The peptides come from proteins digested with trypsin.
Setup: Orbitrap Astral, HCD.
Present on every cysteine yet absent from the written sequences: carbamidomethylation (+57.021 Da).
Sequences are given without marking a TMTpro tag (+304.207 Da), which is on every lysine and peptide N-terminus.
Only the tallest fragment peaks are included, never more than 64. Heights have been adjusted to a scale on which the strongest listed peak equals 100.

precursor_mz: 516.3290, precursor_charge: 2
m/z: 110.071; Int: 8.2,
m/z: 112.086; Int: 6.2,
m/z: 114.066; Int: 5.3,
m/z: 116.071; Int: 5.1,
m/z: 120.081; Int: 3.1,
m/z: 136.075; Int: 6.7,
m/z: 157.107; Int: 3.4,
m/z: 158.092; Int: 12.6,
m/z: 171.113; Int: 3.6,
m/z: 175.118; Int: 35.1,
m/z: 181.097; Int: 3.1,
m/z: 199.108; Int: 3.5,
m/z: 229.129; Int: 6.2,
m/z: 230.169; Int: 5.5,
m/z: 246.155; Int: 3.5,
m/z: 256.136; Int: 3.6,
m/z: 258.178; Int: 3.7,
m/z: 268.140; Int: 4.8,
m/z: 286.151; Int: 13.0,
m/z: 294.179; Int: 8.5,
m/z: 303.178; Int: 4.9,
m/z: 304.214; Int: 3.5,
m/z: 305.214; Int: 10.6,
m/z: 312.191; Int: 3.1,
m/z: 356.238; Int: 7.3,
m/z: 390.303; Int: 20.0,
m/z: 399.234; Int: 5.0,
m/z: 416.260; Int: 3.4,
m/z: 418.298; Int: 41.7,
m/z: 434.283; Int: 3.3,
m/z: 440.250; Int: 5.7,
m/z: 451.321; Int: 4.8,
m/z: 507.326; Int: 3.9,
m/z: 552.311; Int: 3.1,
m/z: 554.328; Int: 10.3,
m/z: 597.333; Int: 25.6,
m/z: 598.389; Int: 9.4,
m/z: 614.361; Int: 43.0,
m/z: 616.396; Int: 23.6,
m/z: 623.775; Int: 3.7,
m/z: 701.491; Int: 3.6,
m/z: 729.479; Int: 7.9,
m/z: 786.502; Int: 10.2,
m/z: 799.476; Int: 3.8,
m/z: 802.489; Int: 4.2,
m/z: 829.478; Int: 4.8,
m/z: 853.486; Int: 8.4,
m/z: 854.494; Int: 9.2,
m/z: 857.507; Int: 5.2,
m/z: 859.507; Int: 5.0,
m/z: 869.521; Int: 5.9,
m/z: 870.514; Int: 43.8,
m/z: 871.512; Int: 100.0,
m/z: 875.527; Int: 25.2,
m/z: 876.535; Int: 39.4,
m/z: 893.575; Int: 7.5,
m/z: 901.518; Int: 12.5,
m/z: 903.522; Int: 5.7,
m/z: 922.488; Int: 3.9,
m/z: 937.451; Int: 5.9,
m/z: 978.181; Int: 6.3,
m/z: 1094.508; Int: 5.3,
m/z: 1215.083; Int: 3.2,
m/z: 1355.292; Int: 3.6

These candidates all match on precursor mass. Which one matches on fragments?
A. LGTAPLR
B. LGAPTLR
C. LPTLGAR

Pick C, LPTLGAR.

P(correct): 95%
Ion assignments:
imm(R-NH3): 112.086
y1-H2O: 157.107
y1-NH3: 158.092
y1: 175.118
y2-NH3: 229.129
y2: 246.155
y3-NH3: 286.151
int. PTL-H2O: 294.179
y3: 303.178
tag ion: 305.214
int. PTL: 312.191
a1: 390.303
y4-NH3: 399.234
y4: 416.260
b1: 418.298
int. PTLGA: 440.250
prec-H2O++: 507.326
y6-NH3: 597.333
b3-H2O: 598.389
y6: 614.361
b3: 616.396
a4: 701.491
b4: 729.479
b5: 786.502